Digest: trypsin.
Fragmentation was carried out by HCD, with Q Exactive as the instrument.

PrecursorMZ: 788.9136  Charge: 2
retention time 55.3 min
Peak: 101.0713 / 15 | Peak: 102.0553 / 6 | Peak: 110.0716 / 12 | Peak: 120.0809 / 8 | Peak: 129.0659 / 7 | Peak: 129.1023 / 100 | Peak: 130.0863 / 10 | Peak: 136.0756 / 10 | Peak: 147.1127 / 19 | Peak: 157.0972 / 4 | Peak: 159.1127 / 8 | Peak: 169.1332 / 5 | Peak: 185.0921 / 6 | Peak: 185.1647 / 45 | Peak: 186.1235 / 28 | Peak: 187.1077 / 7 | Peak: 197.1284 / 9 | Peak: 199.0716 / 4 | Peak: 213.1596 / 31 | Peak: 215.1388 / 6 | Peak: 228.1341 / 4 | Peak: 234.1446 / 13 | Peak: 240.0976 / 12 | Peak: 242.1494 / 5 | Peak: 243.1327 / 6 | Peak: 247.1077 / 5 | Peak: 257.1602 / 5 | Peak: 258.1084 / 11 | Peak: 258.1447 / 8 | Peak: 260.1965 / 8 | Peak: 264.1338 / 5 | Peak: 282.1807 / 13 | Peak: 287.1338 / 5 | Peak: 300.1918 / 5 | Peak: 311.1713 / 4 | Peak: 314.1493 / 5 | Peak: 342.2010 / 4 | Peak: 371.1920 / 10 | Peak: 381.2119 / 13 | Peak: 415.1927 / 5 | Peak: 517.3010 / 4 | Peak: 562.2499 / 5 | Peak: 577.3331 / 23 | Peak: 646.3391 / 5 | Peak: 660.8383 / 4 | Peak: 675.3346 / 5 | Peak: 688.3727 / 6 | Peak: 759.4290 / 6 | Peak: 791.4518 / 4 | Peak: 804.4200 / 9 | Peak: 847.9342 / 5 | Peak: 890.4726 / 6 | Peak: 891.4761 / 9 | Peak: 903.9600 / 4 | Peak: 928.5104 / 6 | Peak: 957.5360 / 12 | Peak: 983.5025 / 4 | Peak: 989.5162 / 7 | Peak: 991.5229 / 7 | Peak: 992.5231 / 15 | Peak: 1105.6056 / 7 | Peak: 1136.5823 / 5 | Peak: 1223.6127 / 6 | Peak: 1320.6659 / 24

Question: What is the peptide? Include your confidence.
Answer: AGKPSFTEIEQELK (prob. 99%)

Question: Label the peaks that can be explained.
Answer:
- 101.0713: a2
- 102.0553: immonium E
- 120.0809: immonium F
- 129.0659: b2
- 129.1023: y1-H2O
- 130.0863: y1-NH3
- 147.1127: y1
- 257.1602: b3
- 260.1965: y2
- 517.3010: y4
- 646.3391: y5
- 660.8383: y11^2+
- 759.4290: y6
- 989.5162: y8
- 1136.5823: y9
- 1223.6127: y10
- 1320.6659: y11

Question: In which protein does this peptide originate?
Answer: LD11307p (Dmel\CG8545, A1Z909), residues 694 to 707; the same sequence is also encoded elsewhere (other genes: 1).

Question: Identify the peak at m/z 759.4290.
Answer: The ion at m/z 759.4290 is y6, corresponding to the last 6 residues (IEQELK), charge 1+.

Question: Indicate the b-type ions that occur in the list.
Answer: b2 and b3.